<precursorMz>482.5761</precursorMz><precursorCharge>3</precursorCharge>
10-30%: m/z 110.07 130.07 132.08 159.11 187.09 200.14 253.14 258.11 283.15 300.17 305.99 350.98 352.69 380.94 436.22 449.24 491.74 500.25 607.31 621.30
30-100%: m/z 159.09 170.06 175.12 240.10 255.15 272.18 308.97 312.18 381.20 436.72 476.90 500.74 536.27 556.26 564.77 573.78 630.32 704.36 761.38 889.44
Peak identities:
175.12  y1+ +R
312.18  y2+ +H
449.24  y3+ +H
536.27  y4+ +S
607.31  y5+ +A
704.36  y6+ +P
352.69  y6++
761.38  y7+ +G
381.20  y7++
889.44  y8+ +Q
573.78  y10++ +EQ
630.32  y11++ +L
300.17  b2+ +WL
436.22  y8-H2O++
436.72  y8-NH3++
500.25  y9-H2O++
500.74  y9-NH3++
564.77  y10-H2O++
272.18  a2+
476.90  prec-NH3+++
240.10  int. EQ-H2O
258.11  int. EQ
110.07  Imm-H
159.09  Imm-W
Best hit: WLEQQGPASHHR (99%)
Theoretical neutral mass: 1444.6960 Da
Precursor error: +7.2 ppm
Protein match: Gastrin (GAST, P01350)
Protein positions: 46-57
Protein's organism: Homo sapiens
Precursor neutral mass: 1444.706 Da
Residues the ladder does not order: E3-Q4

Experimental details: Sample source (organism): Homo sapiens. Fragmentation was carried out by HCD.